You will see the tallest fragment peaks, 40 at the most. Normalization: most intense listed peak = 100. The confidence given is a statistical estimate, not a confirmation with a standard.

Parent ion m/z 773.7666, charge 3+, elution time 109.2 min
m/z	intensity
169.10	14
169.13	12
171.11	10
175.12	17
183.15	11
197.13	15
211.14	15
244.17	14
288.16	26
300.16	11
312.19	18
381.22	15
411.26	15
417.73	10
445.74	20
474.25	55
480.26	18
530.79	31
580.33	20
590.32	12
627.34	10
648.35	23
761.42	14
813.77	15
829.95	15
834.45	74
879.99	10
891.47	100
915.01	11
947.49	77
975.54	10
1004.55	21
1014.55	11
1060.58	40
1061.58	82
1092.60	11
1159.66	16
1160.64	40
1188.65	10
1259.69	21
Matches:
* HGATLPALEGLVVGLGPGSFTGLR: 99%
Theoretical neutral mass: 2318.2747 Da
Error: +1.4 ppm
Explained intensity: 74%
Bonds covered: 12 of 23
Protein's organism: Myxococcus xanthus
Precursor neutral mass: 2318.278 Da
Stretches of unproven order: H1-L5, P6-A7, P17-L23
Assignments:
175.12,y1
834.45,y8
417.73,y8^2
891.47,y9
1004.55,y10
1061.58,y11
1160.64,y12
480.26,b5
648.35,b7
381.22,b8^2
445.74,b9^2
947.49,b10
474.25,b10^2
1060.58,b11
530.79,b11^2
580.33,b12^2
169.10,internal-PA
171.11,internal-GL
183.15,internal-LP-CO
211.14,internal-LP
300.16,internal-LEG
312.19,internal-TLP

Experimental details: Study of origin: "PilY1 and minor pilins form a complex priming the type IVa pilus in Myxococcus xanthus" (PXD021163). Sample source (organism): Myxococcus xanthus DK 1622. Sample details: strain: DK1622 derivative. Enzymatic digestion was performed using trypsin. The instrument was Q Exactive.